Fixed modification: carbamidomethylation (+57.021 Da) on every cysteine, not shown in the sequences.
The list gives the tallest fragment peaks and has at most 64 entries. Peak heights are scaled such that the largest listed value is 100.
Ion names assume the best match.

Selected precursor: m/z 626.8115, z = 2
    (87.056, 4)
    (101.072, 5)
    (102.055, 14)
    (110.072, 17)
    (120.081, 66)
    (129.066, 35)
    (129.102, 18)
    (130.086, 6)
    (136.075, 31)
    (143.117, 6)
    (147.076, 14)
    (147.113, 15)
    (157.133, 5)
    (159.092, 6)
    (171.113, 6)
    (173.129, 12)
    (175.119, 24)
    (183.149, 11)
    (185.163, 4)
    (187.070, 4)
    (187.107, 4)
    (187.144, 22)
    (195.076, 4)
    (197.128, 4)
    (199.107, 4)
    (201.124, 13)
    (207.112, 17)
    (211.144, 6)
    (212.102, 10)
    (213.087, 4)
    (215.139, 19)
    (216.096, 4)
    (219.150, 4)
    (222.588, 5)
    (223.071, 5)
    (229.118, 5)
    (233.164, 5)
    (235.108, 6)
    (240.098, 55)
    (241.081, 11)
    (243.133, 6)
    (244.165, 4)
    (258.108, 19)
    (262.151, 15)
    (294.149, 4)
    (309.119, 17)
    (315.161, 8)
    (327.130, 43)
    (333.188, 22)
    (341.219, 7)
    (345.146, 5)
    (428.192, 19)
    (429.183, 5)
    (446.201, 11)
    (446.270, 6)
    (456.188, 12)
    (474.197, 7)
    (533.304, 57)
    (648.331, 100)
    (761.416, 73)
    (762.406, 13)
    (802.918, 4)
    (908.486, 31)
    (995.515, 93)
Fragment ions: {"101.072": "imm Q", "102.055": "a1+", "120.081": "imm F", "173.129": "int. SI-CO", "175.119": "y1+", "201.124": "int. SI", "207.112": "int. SF-CO", "216.096": "int. QS", "229.118": "int. LD", "235.108": "int. SF", "240.098": "b2-H2O+", "241.081": "b2-NH3+", "258.108": "b2+", "262.151": "y2+", "327.130": "b3-H2O+", "333.188": "y3+", "446.270": "y4+", "474.197": "b4-H2O+", "533.304": "y5+", "648.331": "y6+", "761.416": "y7+", "908.486": "y8+", "995.515": "y9+"}
Likeliest peptide: EQSFLDSIASR
How sure: 99%
Formula: C53H85N15O20
Precursor error: -0.9 ppm
Share of listed intensity explained: 64%
Bond coverage: 9 of 10
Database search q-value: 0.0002
Protein match: Dolichyl-phosphate-mannose--protein mannosyltransferase (SMACR_02375, A0A8S8ZR10)
Order not shown by the fragments: E1-Q2

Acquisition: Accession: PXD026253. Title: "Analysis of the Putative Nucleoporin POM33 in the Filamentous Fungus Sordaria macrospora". The biological source of the sample is Sordaria macrospora. Peptides were produced with trypsin as the protease. These spectra were measured on Q Exactive HF. Note that fragments of known charge are reported as if singly charged.